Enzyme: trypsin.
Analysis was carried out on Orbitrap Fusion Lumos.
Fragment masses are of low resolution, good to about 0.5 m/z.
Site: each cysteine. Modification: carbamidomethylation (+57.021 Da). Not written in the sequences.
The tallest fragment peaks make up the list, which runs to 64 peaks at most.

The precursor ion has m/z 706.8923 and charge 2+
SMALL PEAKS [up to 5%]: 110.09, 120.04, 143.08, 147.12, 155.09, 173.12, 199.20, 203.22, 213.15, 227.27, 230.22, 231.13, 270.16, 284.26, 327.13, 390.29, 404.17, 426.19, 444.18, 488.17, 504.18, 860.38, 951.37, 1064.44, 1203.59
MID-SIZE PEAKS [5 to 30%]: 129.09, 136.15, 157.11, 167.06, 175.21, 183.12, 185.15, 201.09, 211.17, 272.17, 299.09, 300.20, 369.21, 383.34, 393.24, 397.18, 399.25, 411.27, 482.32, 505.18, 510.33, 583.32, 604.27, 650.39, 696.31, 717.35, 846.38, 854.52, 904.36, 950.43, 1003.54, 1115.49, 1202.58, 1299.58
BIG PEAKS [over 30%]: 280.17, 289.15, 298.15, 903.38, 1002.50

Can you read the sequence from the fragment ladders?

Converting the precursor at m/z 706.8923 (2+) to neutral mass gives 1411.770 Da.

Reading from the C-terminal end, the y series starts at water plus a proton (19.018):
y1 175.21: +156.19 = R
y2 289.15: +113.94 = N
y3 404.17: +115.02 = D
y4 505.18: +101.01 = T
y5 604.27: +99.09 = V
y6 717.35: +113.08 = L/I
y7 846.38: +129.03 = E
y8 903.38: +57.00 = G
y9 1002.50: +99.12 = V
y10 1115.49: +112.99 = L/I
y11 1202.58: +87.09 = S
y12 1299.58: +97.00 = P
Subtracting the last y ion from MH+: 113.20 = L/I

b series, N-terminal end first, starting from the mass of a proton (1.007):
b2 211.17: +210.16 = possibly L/I + P
b3 298.15: +86.98 = S
b4 411.27: +113.12 = L/I
b5 510.33: +99.06 = V
b? 696.31: +185.98 = possibly W, or A + D, or E + G, or S + V

Match: IPSLVGELVTDNR, calculated mass 1411.767 Da. Telling L from I takes more than these masses.

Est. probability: 99%
Assigned peaks:
* 157.11 = y1-H2O
* 175.21 = y1
* 183.12 = a2
* 211.17 = b2
* 270.16 = a3
* 272.17 = y2-NH3
* 280.17 = b3-H2O
* 289.15 = y2
* 298.15 = b3
* 383.34 = a4
* 393.24 = b4-H2O
* 404.17 = y3
* 411.27 = b4
* 482.32 = a5
* 488.17 = y4-NH3
* 505.18 = y4
* 510.33 = b5
* 604.27 = y5
* 650.39 = y12 2+
* 696.31 = b7
* 717.35 = y6
* 846.38 = y7
* 903.38 = y8
* 904.36 = y8 iso1
* 1002.50 = y9
* 1003.54 = y9 iso1
* 1115.49 = y10
* 1202.58 = y11
* 1203.59 = y11 iso1
* 1299.58 = y12